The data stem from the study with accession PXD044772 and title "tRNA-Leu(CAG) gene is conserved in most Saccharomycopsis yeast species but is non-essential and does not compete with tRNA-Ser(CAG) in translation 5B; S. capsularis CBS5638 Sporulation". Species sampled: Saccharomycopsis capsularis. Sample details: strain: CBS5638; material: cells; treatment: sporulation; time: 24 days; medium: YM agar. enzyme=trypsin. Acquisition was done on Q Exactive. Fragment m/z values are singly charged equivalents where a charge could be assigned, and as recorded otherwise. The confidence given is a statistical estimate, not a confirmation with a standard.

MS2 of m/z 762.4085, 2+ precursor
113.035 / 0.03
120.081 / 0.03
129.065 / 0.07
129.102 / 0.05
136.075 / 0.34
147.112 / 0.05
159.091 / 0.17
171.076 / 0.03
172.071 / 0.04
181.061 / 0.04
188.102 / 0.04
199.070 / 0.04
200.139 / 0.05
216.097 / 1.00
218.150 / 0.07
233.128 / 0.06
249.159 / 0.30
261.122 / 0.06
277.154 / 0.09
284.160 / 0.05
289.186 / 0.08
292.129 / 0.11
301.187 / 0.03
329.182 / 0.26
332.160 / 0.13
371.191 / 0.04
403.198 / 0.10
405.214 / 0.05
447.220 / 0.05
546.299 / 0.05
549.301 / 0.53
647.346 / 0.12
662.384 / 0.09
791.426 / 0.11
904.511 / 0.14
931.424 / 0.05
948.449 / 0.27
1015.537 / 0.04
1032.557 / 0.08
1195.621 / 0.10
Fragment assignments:
mz,ion
147.112,y1 +K
218.150,y2 +A
289.186,y3 +A
549.301,y5 +PY
662.384,y6 +I
791.426,y7 +E
904.511,y8 +I
1195.621,y10 +YQ
216.097,b2 +TN
329.182,b3 +I
129.102,y1-18
200.139,y2-18
1015.537,y9-17
199.070,b2-17
188.102,a2
301.187,a3
233.128,int. PY-28
249.159,int. IY-28
261.122,int. PY
277.154,int. IY
292.129,int. YQ
332.160,int. PYA
371.191,int. QIE
403.198,int. PYAA
405.214,int. IYQ
136.075,immonium Y
Leading candidate: TNIYQIEIPYAAK 0.99
Mods: none | Calculated monoisotopic mass: 1522.8031 Da | Intensity explained: 78% | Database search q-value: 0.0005